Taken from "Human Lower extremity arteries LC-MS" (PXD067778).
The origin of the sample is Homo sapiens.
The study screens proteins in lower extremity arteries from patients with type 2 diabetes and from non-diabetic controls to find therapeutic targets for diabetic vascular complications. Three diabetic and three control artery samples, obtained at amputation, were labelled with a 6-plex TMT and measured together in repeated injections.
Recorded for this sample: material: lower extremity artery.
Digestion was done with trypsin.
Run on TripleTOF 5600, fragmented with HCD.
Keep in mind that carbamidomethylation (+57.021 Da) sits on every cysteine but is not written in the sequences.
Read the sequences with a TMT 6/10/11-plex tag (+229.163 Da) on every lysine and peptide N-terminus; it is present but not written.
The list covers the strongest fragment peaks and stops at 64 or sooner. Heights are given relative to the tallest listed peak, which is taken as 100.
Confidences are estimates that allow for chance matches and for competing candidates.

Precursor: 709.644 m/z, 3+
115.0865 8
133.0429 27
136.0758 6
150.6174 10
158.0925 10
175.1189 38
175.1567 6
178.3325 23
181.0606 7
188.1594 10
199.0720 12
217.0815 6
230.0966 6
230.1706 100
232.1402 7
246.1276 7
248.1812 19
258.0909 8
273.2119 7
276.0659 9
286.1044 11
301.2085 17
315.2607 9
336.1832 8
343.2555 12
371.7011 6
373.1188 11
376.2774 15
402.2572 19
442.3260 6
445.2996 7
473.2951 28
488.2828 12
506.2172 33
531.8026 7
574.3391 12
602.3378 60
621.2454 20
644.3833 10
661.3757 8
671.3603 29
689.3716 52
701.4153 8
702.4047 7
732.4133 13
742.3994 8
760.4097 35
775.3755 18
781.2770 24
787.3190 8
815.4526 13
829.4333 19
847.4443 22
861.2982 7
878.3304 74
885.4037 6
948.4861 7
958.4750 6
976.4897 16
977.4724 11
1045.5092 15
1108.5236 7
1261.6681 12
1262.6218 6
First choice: ATAESASECLPCDCNGR (99%)
PTMs: only the fixed ones
Chemical formula: C79[13C]4H136N25[15N]O33S3
Share of listed intensity explained: 70%
Protein: Laminin subunit gamma-1 (LAMC1, P11047)
Residues: 331-347
Taxon: Homo sapiens
Observed mass: 2125.910 Da
Labelled peaks: 230.1706 (intact tag); 878.3304 (y7); 602.3378 (b4); 689.3716 (b5); 175.1189 (y1); 760.4097 (b6); 506.2172 (y4); 671.3603 (b5-H2O); 473.2951 (b3); 133.0429 (Imm-C(cam)); 781.2770 (y6); 847.4443 (b7); 621.2454 (y5); 402.2572 (b2); 829.4333 (b7-H2O); 301.2085 (b1); 976.4897 (b8); 732.4133 (a6); 199.0720 (internal ES-H2O); 373.1188 (internal PCD); 158.0925 (y1-NH3); 276.0659 (internal CD); 661.3757 (a5); 258.0909 (internal PC); 742.3994 (b6-H2O); 445.2996 (a3); 273.2119 (a1); 948.4861 (a8); 861.2982 (y7-NH3); 232.1402 (y2); 230.0966 (internal PC-CO); 217.0815 (internal ES); 958.4750 (b8-H2O)